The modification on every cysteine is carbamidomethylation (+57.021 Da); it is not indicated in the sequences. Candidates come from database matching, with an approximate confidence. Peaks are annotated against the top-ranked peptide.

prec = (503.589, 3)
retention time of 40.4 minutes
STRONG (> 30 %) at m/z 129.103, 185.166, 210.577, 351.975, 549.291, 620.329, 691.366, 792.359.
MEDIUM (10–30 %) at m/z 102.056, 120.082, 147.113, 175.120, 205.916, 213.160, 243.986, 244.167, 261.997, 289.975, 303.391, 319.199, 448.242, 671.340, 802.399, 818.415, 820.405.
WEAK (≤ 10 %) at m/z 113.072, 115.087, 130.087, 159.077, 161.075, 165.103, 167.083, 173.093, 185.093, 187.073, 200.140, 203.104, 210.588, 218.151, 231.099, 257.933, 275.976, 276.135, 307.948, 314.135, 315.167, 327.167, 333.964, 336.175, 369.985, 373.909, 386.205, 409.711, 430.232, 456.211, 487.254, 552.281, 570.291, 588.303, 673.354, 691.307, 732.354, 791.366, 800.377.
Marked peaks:
147.113  y1+
218.151  y2+
319.199  y3+
448.242  y4+
549.291  y5+
620.329  y6+
691.366  y7+
820.405  y8+
200.140  b2+
315.167  b3+
386.205  b4+
487.254  b5+
588.303  b6+
129.103  y1-H2O+
130.087  y1-NH3+
430.232  y4-H2O+
673.354  y7-H2O+
802.399  y8-H2O+
185.093  b4-NH3++
570.291  b6-H2O+
671.340  b7-H2O+
336.175  b7-H2O++
800.377  b8-H2O+
102.056  immonium E
Leading candidate: AKDATTTEAATETAK
Certainty: confident, 99%
Modifications: none; Molecular formula: C61H105N17O27; Monoisotopic mass: 1507.7366 Da; Cleavages seen: 13 of 14; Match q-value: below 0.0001; Protein match: Leucine-rich PPR motif-containing protein, mitochondrial (bsf, Q9VJ86); Species: Drosophila melanogaster; Order not fixed by the main ion series: A1-K2

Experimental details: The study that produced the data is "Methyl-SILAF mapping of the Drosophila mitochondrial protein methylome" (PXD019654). Sample species: Drosophila melanogaster. Proteins were digested with trypsin. The peptide ions were fragmented by HCD.